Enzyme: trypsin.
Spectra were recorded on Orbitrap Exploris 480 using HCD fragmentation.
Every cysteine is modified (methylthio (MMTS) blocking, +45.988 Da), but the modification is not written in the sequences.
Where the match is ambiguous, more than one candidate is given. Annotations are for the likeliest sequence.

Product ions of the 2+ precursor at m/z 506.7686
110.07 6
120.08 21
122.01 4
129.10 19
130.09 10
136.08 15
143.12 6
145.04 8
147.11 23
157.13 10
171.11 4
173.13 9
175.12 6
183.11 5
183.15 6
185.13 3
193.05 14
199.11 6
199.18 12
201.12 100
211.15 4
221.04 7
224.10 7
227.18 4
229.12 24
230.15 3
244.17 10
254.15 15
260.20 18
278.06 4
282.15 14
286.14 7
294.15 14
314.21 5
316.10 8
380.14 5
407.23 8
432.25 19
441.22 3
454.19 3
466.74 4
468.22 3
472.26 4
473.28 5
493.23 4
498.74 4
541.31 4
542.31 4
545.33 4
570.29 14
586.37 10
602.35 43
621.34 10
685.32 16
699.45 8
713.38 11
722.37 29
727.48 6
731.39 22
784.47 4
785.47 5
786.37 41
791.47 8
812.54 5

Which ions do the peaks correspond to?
[(147.11, "y1 +K"), (260.20, "y2 +L"), (432.25, "y4 +GD"), (545.33, "y5 +L"), (602.35, "y6 +G"), (731.39, "y7 +E"), (282.15, "b3 +[-17.0265]-QAV"), (129.10, "y1-18"), (130.09, "y1-17"), (713.38, "y7-18"), (254.15, "a3"), (286.14, "internal-VEG")]

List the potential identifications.
[-17.0265]-QAVEGLGDLK (prob. 0.99)

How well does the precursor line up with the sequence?
A theoretical m/z of 506.7691 puts the error at -1.0 ppm.